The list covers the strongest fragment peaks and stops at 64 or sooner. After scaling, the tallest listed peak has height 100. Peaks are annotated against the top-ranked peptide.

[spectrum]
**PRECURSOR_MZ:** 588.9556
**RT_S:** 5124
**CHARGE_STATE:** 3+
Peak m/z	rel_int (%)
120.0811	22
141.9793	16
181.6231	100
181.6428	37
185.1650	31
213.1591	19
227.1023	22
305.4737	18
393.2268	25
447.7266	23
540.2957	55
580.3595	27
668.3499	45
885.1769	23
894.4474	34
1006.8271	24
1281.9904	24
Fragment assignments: 540.2957 -> y4, 668.3499 -> y5, 894.4474 -> y7, 185.1650 -> a2, 393.2268 -> y3, 447.7266 -> y7++, 227.1023 -> internal-PE, 120.0811 -> Imm-F, 213.1591 -> b2
Candidate peptides:
- LVNSVENDPEQFFAR (fairly confident)
PTMs: none
Formula: C78H117N21O26
Precursor error: -1.6 ppm
Share of listed intensity explained: 51%
Measured neutral mass: 1763.845 Da

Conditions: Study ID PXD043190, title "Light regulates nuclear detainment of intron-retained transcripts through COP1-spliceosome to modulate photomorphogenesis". The sample material stems from Arabidopsis thaliana. Protease used: trypsin. Peptides were fragmented with HCD and the spectra were recorded on Orbitrap Fusion.